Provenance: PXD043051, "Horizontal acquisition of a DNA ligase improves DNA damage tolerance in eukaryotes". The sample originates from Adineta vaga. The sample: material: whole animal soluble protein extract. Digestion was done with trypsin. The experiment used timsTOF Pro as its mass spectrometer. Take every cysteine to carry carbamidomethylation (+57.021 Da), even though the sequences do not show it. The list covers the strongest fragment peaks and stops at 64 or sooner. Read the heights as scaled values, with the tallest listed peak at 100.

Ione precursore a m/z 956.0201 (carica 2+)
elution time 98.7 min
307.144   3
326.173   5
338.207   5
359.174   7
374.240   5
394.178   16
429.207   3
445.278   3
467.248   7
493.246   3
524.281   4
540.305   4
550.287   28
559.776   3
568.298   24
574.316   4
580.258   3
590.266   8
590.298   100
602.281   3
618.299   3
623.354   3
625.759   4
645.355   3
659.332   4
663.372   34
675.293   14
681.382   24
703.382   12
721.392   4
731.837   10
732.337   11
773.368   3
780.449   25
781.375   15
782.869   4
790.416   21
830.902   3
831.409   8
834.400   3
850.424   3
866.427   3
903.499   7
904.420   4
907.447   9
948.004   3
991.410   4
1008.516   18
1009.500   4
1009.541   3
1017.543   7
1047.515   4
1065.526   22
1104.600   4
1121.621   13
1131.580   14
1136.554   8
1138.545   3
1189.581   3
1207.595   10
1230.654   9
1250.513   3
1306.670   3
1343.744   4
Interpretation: [Gln->pyro-Glu]-QILETLVNNLSIPVSCK [near certain]
Mods: cyclisation to pyroglutamate on the N-terminus; Chemical formula: C84H143N21O27S; Calculated mass: 1910.0183 Da; Cleavages seen: 13 of 16; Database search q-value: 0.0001; Measured neutral mass: 1910.026 Da; Residues the ladder does not order: Q1-L3, C16-K17
Peaks accounted for:
  307.144 y2
  338.207 b3
  394.178 y3
  429.207 int(NNLS)
  467.248 b4
  493.246 y4
  540.305 a5
  550.287 b5-H2O
  568.298 b5
  590.298 y5
  663.372 b6-H2O
  681.382 b6
  703.382 y6
  780.449 b7
  790.416 y7
  903.499 y8
  1017.543 y9
  1104.600 b10-NH3
  1121.621 b10
  1131.580 y10
  1230.654 y11
  1343.744 y12